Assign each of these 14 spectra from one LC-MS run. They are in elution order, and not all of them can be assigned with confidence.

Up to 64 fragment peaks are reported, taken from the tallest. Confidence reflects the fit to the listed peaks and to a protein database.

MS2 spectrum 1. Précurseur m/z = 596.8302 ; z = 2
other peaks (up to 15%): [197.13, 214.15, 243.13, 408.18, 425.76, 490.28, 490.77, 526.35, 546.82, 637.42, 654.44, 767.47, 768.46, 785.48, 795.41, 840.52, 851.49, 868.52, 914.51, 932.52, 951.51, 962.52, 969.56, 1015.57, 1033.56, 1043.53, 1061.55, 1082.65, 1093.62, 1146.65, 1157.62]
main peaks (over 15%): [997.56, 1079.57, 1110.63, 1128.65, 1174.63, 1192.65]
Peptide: QIRKKMM(ox)EI, 90%
PTMs: oxidation on M7 | Matched intensity: 45% | Protein: Small ribosomal subunit protein eS1 (RPS3A, P61247) | Location: 163-171 | Precursor neutral mass: 1191.646 Da
Explained peaks:
- y3, 408.18
- y6, 795.41
- y7, 951.51
- b4, 526.35
- b5, 654.44
- b6, 785.48
- b7, 932.52
- b8, 1061.55
- y2-H2O, 243.13
- b5-NH3, 637.42
- b6-H2O, 767.47
- b6-NH3, 768.46
- b7-CH4SO, 868.52
- b7-H2O, 914.51
- b8-CH4SO, 997.56
- a2, 214.15
- a8, 1033.56
- precursor, 1192.65

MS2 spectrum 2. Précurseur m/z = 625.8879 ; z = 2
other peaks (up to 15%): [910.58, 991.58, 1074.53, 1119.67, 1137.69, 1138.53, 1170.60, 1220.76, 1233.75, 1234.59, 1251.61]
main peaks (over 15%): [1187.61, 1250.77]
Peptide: SPRGNLPLRKL, 90%
PTMs: none | Matched intensity: 66% | Protein: Inositol-trisphosphate 3-kinase B (ITPKB, P27987) | Location: 588-598 | Precursor neutral mass: 1249.761 Da
Explained peaks:
- y8, 910.58
- b9, 991.58
- b10, 1119.67
- precursor, 1250.77

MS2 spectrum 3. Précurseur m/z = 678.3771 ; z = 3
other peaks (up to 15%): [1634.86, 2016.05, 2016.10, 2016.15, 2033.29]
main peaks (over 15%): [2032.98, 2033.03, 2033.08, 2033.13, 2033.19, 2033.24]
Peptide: KNRSWKYNQSISLRRP, 60%; another sequence or form, 40%
Precursor neutral mass: 2032.109 Da
Explained peaks:
- y13, 1634.86

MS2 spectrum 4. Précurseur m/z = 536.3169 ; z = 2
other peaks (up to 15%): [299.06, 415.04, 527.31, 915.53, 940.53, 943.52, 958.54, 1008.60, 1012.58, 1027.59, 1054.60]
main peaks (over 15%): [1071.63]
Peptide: KPTIKQPM(ox)L, 70%; LREKERQL, 5%; another sequence or form, 25%
More than one sequence is compatible with the scan.
Precursor neutral mass: 1070.619 Da
Explained peaks for the leading candidate:
- y8, 943.52
- b8, 940.53
- precursor-H2O++, 527.31
- precursor, 1071.63

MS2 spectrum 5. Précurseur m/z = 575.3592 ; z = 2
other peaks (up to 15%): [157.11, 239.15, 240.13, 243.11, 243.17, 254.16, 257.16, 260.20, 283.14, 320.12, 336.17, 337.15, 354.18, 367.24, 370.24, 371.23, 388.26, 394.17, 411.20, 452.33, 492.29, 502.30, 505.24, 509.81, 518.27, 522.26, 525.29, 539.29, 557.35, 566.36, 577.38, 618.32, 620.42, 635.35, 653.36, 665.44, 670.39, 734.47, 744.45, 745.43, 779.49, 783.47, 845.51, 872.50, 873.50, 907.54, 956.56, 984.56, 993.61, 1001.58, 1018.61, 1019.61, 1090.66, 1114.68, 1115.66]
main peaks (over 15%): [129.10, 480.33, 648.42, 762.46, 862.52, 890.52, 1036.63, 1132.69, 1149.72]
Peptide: RPILPANQKL, 99%
PTMs: none | Matched intensity: 53% | Protein: Microprocessor complex subunit DGCR8 (DGCR8, Q8WYQ5) | Location: 480-489 | Precursor neutral mass: 1148.704 Da
Explained peaks:
- y2, 260.20
- y3, 388.26
- y4, 502.30
- y6, 670.39
- y7, 783.47
- y9, 993.61
- b2, 254.16
- b3, 367.24
- b4, 480.33
- b5, 577.38
- b6, 648.42
- b7, 762.46
- b8, 890.52
- b9, 1018.61
- b9++, 509.81
- y2-NH3, 243.17
- y3-H2O, 370.24
- y3-NH3, 371.23
- y6-NH3, 653.36
- b7-H2O, 744.45
- b7-NH3, 745.43
- b8-H2O, 872.50
- b8-NH3, 873.50
- b9-NH3, 1001.58
- a4, 452.33
- a6, 620.42
- a7, 734.47
- a8, 862.52
- int NQ, 243.11
- int QK, 257.16
- int PAN, 283.14
- int PANQ, 411.20
- int PANQK, 539.29

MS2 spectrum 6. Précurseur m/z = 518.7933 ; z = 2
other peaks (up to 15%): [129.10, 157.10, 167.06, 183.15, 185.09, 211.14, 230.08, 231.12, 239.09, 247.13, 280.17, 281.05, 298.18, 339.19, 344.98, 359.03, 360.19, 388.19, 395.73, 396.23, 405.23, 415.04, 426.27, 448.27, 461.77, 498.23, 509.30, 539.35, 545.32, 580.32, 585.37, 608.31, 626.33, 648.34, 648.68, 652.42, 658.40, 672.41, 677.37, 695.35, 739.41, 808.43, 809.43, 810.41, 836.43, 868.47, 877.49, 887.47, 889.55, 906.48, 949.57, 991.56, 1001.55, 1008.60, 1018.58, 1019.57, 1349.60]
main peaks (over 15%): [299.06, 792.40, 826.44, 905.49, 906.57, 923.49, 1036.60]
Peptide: LPSLKHNDL, 99%
PTMs: none | Matched intensity: 49% | Protein: RNA ligase 1 (RLIG1, Q8N999) | Location: 229-237 | Precursor neutral mass: 1035.572 Da
Explained peaks:
- y2, 247.13
- y4, 498.23
- y5, 626.33
- y6, 739.41
- y7, 826.44
- y8, 923.49
- b2, 211.14
- b3, 298.18
- b5, 539.35
- b7++, 395.73
- b8, 905.49
- y5-H2O, 608.31
- y7-H2O, 808.43
- b3-H2O, 280.17
- b6-H2O, 658.40
- b8-H2O, 887.47
- a2, 183.15
- a8, 877.49
- int PS-CO, 157.10
- int PS, 185.09
- int ND, 230.08
- int PSLK, 426.27

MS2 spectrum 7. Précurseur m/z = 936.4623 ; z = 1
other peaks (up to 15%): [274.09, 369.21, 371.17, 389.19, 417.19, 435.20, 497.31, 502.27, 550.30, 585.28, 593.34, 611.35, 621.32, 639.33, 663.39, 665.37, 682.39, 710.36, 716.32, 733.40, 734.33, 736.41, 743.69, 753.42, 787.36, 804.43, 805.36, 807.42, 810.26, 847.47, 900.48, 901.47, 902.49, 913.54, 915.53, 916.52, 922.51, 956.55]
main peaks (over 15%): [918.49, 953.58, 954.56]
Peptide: EPAHPAMAL, 90%
PTMs: none | Matched intensity: 13% | Protein: Chromodomain-helicase-DNA-binding protein 3 (CHD3, Q12873) | Location: 1821-1829 | Precursor neutral mass: 935.455 Da
Explained peaks:
- y5, 502.27
- y6, 639.33
- y7, 710.36
- y8, 807.42
- b4, 435.20
- b7, 734.33
- b8, 805.36
- b4-H2O, 417.19
- b6-H2O, 585.28
- b7-H2O, 716.32
- b8-H2O, 787.36

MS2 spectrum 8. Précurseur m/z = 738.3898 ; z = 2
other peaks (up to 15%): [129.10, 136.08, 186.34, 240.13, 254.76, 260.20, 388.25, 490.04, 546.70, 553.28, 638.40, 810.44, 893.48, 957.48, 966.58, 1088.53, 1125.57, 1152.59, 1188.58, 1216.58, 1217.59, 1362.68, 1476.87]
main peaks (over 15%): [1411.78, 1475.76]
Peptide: IPRGTIGDM(ox)MQKL, 95%
PTMs: oxidation on M9 | Matched intensity: 67% | Protein: CUE domain-containing protein 2 (CUEDC2, Q9H467) | Location: 71-83 | Precursor neutral mass: 1474.765 Da
Explained peaks:
- y2, 260.20
- y3, 388.25
- y12, 1362.68
- b6, 638.40
- b8, 810.44
- b9, 957.48
- b10, 1088.53
- b11, 1216.58
- b9-CH4SO, 893.48
- a11, 1188.58
- precursor, 1475.76
- b11 iso1, 1217.59

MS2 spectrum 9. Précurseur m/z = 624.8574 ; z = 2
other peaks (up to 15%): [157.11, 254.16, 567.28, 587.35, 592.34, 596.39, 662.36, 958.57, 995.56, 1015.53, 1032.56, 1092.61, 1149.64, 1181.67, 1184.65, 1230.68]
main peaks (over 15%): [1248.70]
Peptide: RPPPVDVRDVV, 90%
PTMs: none | Matched intensity: 83% | Protein: SR-related and CTD-associated factor 8 (SCAF8, Q9UPN6) | Location: 1029-1039 | Precursor neutral mass: 1247.700 Da
Explained peaks:
- y5, 587.35
- y9, 995.56
- y10, 1092.61
- b2, 254.16
- b6, 662.36
- b9, 1032.56
- b9-NH3, 1015.53
- precursor, 1248.70

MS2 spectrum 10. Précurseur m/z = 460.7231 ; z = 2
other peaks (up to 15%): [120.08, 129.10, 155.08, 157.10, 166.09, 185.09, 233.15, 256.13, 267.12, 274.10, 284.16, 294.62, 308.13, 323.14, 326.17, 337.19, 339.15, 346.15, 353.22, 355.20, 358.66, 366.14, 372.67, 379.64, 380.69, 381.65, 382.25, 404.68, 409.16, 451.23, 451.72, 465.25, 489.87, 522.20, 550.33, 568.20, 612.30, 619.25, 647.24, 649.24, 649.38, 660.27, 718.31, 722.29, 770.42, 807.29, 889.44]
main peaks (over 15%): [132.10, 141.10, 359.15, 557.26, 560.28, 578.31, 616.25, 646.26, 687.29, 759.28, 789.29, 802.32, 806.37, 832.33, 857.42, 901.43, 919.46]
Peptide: SPVASDMTL, 90%
PTMs: none | Matched intensity: 13% | Protein: E3 ubiquitin-protein ligase UBR2 (UBR2, Q8IWV8) | Location: 1081-1089 | Precursor neutral mass: 919.432 Da
Explained peaks:
- y1, 132.10
- y2, 233.15
- b2, 185.09
- b3, 284.16
- b4, 355.20
- b6, 557.26
- b4-H2O, 337.19
- a2, 157.10
- precursor-H2O++, 451.72

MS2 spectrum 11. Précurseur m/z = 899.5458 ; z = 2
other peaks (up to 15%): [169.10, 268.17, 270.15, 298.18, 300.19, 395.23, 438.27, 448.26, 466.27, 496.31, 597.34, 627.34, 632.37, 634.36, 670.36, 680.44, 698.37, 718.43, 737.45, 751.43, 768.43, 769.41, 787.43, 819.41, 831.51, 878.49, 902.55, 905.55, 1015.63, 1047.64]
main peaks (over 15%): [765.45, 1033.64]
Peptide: PAVVAKKPELPPVKVPE, 85%; another sequence or form, 15%
PTMs: none | Matched intensity: 69% | Protein: Titin (TTN, Q8WZ42) | Location: 11634-11650 | Precursor neutral mass: 1797.077 Da
Explained peaks:
- y7, 765.45
- b2, 169.10
- b3, 268.17
- b5, 438.27
- b10, 1033.64
- b10-H2O, 1015.63

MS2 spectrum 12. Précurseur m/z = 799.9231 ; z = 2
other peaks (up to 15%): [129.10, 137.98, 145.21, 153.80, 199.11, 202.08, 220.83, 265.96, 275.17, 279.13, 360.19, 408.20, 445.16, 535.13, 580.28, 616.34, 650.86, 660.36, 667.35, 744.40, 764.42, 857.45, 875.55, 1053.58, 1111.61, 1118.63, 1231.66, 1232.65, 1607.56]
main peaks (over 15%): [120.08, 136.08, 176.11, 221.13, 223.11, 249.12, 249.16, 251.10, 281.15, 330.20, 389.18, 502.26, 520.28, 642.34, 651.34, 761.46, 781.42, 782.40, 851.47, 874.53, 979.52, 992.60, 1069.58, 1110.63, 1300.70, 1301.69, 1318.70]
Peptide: FTGTIKLLNENSYV, 90%
PTMs: none | Matched intensity: 59% | Protein: Transferrin receptor protein 1 (TFRC, P02786) | Location: 140-153 | Precursor neutral mass: 1597.832 Da
Explained peaks:
- y2, 281.15
- b2, 249.12
- b5, 520.28
- b7, 761.46
- b8, 874.53
- b11, 1231.66
- b11++, 616.34
- b12, 1318.70
- y12-NH3++, 667.35
- b4-H2O, 389.18
- b5-H2O, 502.26
- b12-H2O, 1300.70
- b12-NH3, 1301.69
- b12-H2O++, 650.86
- b12-NH3++, 651.34
- a2, 221.13
- int NS, 202.08
- int SY-CO, 223.11
- int SY, 251.10
- int NENS, 445.16
- imm(F), 120.08
- imm(Y), 136.08

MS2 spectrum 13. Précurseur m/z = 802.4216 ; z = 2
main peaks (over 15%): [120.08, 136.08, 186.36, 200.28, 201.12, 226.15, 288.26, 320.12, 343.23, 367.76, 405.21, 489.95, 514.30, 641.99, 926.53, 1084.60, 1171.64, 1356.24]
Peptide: FGDLSSADAILGNPKV, 90%
PTMs: none | Matched intensity: 62% | Protein: Hemoglobin fetal subunit beta (P02081) | Location: 44-59 | Precursor neutral mass: 1602.829 Da
Explained peaks:
- y3, 343.23
- y5, 514.30
- y9, 926.53
- y11, 1084.60
- y12, 1171.64
- b3, 320.12
- int LS, 201.12
- int PK, 226.15
- imm(F), 120.08

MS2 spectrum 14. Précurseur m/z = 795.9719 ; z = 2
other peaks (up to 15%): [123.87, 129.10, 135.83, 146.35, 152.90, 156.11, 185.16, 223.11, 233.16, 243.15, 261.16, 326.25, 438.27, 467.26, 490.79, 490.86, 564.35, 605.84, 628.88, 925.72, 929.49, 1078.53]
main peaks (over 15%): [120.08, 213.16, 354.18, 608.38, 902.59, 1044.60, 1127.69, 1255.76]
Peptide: VLLLVHNLPQQLFG, 90%
PTMs: none | Matched intensity: 62% | Protein: Cell adhesion molecule CEACAM1 (CEACAM1, P13688) | Location: 51-64 | Precursor neutral mass: 1589.929 Da
Explained peaks:
- y2, 223.11
- b2, 213.16
- b3, 326.25
- b8, 902.59
- b10, 1127.69
- b10++, 564.35
- b11, 1255.76
- a2, 185.16
- int LF-CO, 233.16
- int LF, 261.16
- int PQQ, 354.18
- imm(F), 120.08

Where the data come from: Material from Homo sapiens was analysed. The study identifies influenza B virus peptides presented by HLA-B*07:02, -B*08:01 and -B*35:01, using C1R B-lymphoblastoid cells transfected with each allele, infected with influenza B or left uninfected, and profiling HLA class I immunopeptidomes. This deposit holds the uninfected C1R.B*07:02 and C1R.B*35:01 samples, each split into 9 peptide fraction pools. Experimental condition: strain: C1R.B*07:02; material: B-lymphoblastoid cells; genotype: transfected with HLA-B*07:02; treatment: uninfected; extract: HLA class I peptides immunopurified with W6/32 antibody; fraction: pool 5. Proteolytic digestion was not part of the sample preparation. Measured on Q Exactive.